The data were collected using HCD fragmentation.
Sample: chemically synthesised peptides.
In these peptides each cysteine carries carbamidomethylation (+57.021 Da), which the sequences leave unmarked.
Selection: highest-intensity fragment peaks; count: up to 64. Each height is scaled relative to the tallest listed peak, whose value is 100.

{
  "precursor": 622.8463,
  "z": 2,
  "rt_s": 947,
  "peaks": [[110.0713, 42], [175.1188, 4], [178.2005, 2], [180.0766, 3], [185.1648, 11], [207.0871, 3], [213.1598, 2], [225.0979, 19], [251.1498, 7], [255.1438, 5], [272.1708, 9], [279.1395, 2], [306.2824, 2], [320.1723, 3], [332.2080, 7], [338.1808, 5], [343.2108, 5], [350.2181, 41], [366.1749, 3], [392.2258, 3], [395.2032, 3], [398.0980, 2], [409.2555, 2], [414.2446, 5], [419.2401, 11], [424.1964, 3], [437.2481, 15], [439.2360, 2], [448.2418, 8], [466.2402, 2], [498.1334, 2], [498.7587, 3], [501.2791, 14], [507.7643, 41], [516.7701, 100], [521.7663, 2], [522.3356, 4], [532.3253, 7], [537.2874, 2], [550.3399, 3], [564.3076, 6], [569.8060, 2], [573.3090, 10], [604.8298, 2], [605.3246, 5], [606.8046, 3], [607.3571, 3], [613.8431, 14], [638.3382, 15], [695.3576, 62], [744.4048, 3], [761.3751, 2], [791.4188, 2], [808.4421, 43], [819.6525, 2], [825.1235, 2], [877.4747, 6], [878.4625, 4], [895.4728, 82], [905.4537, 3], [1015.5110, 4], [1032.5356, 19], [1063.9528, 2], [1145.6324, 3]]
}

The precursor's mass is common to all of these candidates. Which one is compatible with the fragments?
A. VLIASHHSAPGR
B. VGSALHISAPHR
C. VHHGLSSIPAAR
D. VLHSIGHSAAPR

Option D: VLHSIGHSAAPR.

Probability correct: 0.99
Ions assigned:
ion	m/z
imm. H	110.0713
y1	175.1188
a2	185.1648
int HS-H2O	207.0871
b2	213.1598
int HS	225.0979
int LH	251.1498
y2-NH3	255.1438
y2	272.1708
int LHS-H2O	320.1723
b3-H2O	332.2080
int LHS	338.1808
y3	343.2108
b3	350.2181
int HSIG	395.2032
a4	409.2555
y4	414.2446
b4-H2O	419.2401
b4	437.2481
y9-H2O^2	439.2360
y9^2	448.2418
y5	501.2791
y10-H2O^2	507.7643
y10^2	516.7701
a5	522.3356
b5-H2O	532.3253
b5	550.3399
y11-H2O^2	564.3076
y11^2	573.3090
b6	607.3571
precursor-H2O^2	613.8431
y6	638.3382
y7	695.3576
b7	744.4048
y8-NH3	791.4188
y8	808.4421
y9-H2O	877.4747
y9	895.4728
y10-NH3	1015.5110
y10	1032.5356
y11	1145.6324